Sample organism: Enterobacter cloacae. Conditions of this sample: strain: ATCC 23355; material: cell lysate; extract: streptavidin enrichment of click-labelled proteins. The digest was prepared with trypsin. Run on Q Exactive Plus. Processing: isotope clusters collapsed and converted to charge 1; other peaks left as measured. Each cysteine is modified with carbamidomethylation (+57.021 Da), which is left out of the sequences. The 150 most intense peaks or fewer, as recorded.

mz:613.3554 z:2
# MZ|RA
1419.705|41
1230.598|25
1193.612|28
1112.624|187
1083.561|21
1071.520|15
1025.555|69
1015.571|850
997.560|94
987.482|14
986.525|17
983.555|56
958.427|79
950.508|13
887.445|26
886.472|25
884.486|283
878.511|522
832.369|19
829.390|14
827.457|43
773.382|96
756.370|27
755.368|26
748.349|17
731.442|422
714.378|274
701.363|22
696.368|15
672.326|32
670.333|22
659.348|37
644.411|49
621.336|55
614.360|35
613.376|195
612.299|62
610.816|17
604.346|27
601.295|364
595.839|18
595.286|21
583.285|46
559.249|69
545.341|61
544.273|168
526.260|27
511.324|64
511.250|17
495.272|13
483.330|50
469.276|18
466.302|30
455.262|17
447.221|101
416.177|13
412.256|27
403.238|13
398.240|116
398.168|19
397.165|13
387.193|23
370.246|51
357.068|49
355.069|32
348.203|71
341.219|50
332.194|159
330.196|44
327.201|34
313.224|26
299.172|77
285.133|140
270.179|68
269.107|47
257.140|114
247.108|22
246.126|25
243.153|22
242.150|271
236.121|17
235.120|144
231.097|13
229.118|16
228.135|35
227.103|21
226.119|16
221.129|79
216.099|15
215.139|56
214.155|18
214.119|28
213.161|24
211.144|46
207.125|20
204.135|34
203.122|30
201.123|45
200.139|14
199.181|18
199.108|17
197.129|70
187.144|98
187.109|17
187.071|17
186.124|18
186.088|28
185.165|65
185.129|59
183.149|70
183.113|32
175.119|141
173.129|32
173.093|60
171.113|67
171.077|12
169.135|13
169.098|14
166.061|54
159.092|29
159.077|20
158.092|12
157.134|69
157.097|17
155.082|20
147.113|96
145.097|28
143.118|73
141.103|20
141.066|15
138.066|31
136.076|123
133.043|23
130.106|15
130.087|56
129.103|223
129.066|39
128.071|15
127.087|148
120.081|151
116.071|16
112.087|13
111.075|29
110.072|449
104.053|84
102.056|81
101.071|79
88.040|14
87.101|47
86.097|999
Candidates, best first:
  LPHFSVSIAVR (99%)
Modifications: none
Calculated monoisotopic mass: 1224.6979 Da
Bond coverage: 7 of 10
Measured neutral mass: 1224.696 Da
Annotated peaks:
86.097: L/I immonium
87.101: L/I immonium M+1
110.072: H immonium
111.075: H immonium M+1
112.087: R-NH3 immonium
120.081: F immonium
143.118: AV-CO internal
157.134: IA-CO internal
158.092: y1-NH3
169.098: SV-H2O internal
171.113: AV internal
173.129: SI-CO internal
175.119: y1
183.113: SI-H2O internal
183.149: a2
185.129: IA internal
187.109: SV internal
201.123: SI internal
207.125: PH-CO internal
211.144: b2
235.120: PH internal
236.121: PH internal M+1
257.140: HF-CO internal
285.133: HF internal
330.196: b3-H2O
348.203: b3
495.272: b4
545.341: y5
604.346: prec-H2O 2+
644.411: y6
731.442: y7
878.511: y8
997.560: y9-H2O
1015.571: y9
1112.624: y10